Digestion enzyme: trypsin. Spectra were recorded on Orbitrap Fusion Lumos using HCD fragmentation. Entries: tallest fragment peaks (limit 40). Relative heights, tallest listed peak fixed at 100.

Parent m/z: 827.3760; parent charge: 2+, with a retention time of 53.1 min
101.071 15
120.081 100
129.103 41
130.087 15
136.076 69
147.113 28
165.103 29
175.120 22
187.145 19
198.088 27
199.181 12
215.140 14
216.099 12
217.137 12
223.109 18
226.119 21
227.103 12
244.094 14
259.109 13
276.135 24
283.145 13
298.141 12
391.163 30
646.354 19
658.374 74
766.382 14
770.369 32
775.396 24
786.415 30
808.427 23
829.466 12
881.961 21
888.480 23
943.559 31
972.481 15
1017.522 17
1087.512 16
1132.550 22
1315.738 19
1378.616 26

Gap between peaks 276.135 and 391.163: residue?
Measured gap 115.028 versus residue mass 115.027: a match to aspartate (D).

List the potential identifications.
FQDMDELESEAAIR (prob. 99%)

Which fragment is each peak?
ion	m/z
immonium F	120.081
b3	391.163
y12	1378.616
b2	276.135
y7	775.396
y8	888.480
y10	1132.550
y1	175.120
y6	646.354
y9	1017.522
immonium Q	101.071
b2-NH3	259.109

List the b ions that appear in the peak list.
b2 and b3.